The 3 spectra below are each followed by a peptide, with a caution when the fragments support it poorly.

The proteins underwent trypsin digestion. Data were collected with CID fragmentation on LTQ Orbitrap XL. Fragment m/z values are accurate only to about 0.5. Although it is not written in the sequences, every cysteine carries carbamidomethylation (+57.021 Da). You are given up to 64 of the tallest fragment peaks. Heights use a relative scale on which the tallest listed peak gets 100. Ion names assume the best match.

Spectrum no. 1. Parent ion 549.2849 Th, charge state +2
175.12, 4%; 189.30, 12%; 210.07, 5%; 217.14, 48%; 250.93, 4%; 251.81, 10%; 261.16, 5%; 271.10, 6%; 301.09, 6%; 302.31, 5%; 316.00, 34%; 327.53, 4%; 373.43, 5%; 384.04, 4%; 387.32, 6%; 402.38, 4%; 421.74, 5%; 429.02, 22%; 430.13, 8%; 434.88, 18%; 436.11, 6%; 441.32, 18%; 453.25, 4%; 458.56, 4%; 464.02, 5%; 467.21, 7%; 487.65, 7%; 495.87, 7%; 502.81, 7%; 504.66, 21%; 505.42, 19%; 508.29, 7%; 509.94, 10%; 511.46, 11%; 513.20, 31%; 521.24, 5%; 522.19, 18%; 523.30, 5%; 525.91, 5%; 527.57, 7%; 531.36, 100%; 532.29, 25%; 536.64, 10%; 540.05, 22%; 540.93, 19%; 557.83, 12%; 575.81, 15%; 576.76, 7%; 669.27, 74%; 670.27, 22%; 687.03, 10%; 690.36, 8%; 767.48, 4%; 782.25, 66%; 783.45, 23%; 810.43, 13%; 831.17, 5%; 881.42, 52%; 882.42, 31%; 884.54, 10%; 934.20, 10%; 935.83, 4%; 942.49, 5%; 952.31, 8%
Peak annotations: no ion series assigned
Candidate: unidentified
Neutral mass: 1096.555 Da

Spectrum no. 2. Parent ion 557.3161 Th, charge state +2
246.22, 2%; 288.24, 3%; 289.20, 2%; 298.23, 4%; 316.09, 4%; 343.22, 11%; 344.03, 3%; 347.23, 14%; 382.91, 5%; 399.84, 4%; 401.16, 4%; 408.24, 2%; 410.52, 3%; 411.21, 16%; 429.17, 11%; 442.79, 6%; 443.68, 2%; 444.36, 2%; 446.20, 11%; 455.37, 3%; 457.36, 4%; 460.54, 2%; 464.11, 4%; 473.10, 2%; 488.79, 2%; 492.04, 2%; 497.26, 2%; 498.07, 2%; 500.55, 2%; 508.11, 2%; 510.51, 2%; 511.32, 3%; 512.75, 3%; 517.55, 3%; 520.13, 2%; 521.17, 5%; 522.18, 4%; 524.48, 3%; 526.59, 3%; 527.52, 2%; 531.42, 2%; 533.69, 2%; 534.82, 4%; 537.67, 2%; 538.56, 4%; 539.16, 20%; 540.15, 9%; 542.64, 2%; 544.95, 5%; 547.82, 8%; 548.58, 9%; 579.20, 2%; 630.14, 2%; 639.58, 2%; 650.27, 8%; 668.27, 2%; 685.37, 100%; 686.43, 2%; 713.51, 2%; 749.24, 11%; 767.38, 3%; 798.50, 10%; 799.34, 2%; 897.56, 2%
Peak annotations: 347.23 is y3 +SAR(me); 446.20 is y4 +V; 685.37 is y7 +PAA; 343.22 is y7^2; 798.50 is y8 +L; 316.09 is b3 +ESV; 429.17 is b4 +L; 767.38 is b8; 298.23 is b3-H2O; 411.21 is b4-H2O; 579.20 is b6-H2O; 650.27 is b7-H2O; 749.24 is b8-H2O; 401.16 is a4; 548.58 is p-H2O^2; 686.43 is y7 M+1; 799.34 is y8 M+1
Candidate: ESVLPAAVSAR(me), 0.80
Neutral mass: 1112.618 Da

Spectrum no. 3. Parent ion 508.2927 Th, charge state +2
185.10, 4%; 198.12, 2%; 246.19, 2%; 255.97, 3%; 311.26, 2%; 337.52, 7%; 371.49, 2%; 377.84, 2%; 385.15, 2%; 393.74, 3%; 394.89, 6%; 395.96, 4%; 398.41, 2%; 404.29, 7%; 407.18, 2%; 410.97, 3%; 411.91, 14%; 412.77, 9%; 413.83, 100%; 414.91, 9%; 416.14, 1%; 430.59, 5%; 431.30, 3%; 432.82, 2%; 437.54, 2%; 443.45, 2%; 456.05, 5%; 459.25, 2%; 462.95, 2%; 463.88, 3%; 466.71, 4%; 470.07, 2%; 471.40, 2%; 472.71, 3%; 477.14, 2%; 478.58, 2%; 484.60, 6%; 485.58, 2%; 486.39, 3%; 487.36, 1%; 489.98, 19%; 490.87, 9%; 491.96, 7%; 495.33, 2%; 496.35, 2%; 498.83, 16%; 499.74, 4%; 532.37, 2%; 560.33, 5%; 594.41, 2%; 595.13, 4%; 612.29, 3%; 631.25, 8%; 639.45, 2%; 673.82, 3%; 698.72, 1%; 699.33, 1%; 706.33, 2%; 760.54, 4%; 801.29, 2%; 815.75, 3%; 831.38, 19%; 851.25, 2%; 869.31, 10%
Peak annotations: no ion series assigned
Candidate: unknown
Neutral mass: 1014.571 Da